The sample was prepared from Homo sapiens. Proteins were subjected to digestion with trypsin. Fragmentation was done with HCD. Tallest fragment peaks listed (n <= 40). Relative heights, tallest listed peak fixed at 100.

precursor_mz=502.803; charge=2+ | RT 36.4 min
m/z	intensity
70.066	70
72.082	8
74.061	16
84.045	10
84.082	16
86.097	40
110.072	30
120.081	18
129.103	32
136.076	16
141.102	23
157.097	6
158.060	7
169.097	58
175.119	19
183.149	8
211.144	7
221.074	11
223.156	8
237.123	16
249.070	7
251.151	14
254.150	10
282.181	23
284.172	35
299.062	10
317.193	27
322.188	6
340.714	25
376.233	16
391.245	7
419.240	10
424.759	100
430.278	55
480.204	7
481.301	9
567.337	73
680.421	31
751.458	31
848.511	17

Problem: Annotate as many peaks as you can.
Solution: 70.066 is Imm-P | 86.097 is Imm-L/I | 110.072 is Imm-H | 129.103 is a1 | 141.102 is internal PA-28 | 157.097 is b1 | 169.097 is internal PA | 175.119 is y1 | 223.156 is internal LH-28 | 251.151 is internal LH | 254.150 is b2 | 282.181 is internal PAL | 284.172 is y5^2+ | 317.193 is y3 | 322.188 is internal ALH | 340.714 is y6^2+ | 376.233 is y7^2+ | 419.240 is internal PALH | 424.759 is y8^2+ | 430.278 is y4 | 567.337 is y5 | 680.421 is y6 | 751.458 is y7 | 848.511 is y8

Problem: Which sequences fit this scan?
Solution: [Carbamyl]-LPALHIAAR 99%